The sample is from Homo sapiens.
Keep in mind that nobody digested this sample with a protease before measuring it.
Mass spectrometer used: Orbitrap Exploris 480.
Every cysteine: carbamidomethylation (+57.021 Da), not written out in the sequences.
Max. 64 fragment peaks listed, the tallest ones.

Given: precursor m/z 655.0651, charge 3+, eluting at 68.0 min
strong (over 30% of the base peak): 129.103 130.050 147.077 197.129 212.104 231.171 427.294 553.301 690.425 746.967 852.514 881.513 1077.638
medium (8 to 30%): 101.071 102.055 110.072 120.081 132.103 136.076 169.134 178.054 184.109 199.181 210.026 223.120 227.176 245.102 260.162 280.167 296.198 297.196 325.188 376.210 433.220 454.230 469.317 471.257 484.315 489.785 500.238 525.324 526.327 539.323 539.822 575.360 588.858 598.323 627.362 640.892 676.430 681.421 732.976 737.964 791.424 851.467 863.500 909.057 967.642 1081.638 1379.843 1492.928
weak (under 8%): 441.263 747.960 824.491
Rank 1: NKLLGKVTIAQGGVLPNIQ - 90%
Formula: C88H155N25O25
Theoretical neutral mass: 1962.1626 Da
Cleavages seen: 7 of 18
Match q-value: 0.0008
Measured neutral mass: 1962.173 Da
Order taken from the database: N1-L4, G5-I9, A10-G13, P16-N17
Matched peaks:
m/z 101.071: imm Q
m/z 130.050: y1-NH3
m/z 147.077: y1
m/z 260.162: y2
m/z 325.188: int(LPN)
m/z 454.230: y4-NH3
m/z 469.317: b4
m/z 471.257: y4
m/z 575.360: b11-NH3²⁺
m/z 640.892: b13²⁺
m/z 681.421: b14-H2O²⁺
m/z 690.425: b14²⁺
m/z 737.964: b15-H2O²⁺
m/z 746.967: b15²⁺
m/z 852.514: b17²⁺
m/z 909.057: b18²⁺
m/z 967.642: b9
m/z 1379.843: b14
m/z 1492.928: b15